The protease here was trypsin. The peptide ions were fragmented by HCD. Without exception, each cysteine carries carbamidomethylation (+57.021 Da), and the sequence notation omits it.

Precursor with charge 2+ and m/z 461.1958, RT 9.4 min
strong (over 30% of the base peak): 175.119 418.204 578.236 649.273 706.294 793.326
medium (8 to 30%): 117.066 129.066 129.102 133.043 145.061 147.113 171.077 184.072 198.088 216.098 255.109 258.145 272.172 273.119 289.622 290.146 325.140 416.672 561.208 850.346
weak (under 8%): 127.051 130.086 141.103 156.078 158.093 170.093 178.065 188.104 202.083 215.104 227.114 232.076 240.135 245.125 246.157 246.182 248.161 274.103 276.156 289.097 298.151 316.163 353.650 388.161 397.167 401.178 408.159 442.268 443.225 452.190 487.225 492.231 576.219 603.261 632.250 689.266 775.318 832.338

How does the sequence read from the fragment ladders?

Since the precursor at m/z 461.1958 has charge 2+, its neutral mass is 920.377 Da.

The y series goes from the C-terminus, and its starting value is water plus a proton (19.018):
y1 175.119: +156.101 = R
y2 290.146: +115.027 = D
y3 418.204: +128.058 = Q
y4 578.236: +160.032 = C(+57.02)
y5 649.273: +71.037 = A
y6 706.294: +57.021 = G
y7 793.326: +87.032 = S
y8 850.346: +57.020 = G
MH+ minus the last y ion: 71.04 = A

b series, read from the N-terminus, starting from a proton (1.007):
b(n) 129.066: +128.059 = a mass that would fit Q, or A + G
b(n) 216.098: +87.032 = S
b(n) 273.119: +57.021 = G
b(n) 632.250: +359.131 = a gap, not read here
Spacing between the final b ion and MH+ minus water: 271.12 = a mass that would fit D + R

Matched to AGSGACQDR, 920.377 Da calc.

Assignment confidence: firm, 99%
Peaks accounted for:
* 578.236 = y4
* 706.294 = y6
* 649.273 = y5
* 175.119 = y1
* 793.326 = y7
* 418.204 = y3
* 850.346 = y8
* 416.672 = y8-H2O 2+
* 129.066 = b2
* 145.061 = internal GS
* 290.146 = y2
* 198.088 = b3-H2O
* 289.622 = y4 2+
* 216.098 = b3
* 325.140 = y5 2+
* 255.109 = b4-H2O
* 184.072 = internal GSG-H2O
* 561.208 = y4-NH3
* 133.043 = imm C(cam)
* 117.066 = internal GS-CO
* 273.119 = b4
* 401.178 = y3-NH3
* 388.161 = y7-H2O 2+
* 397.167 = y7 2+
* 289.097 = internal CQ
* 832.338 = y8-H2O
* 452.190 = p-H2O 2+
* 689.266 = y6-NH3
* 775.318 = y7-H2O
* 127.051 = internal GS-H2O
* 245.125 = a4
* 202.083 = internal GSG
* 232.076 = internal AC
* 353.650 = y6 2+
* 158.093 = y1-NH3
* 188.104 = a3
* 632.250 = b7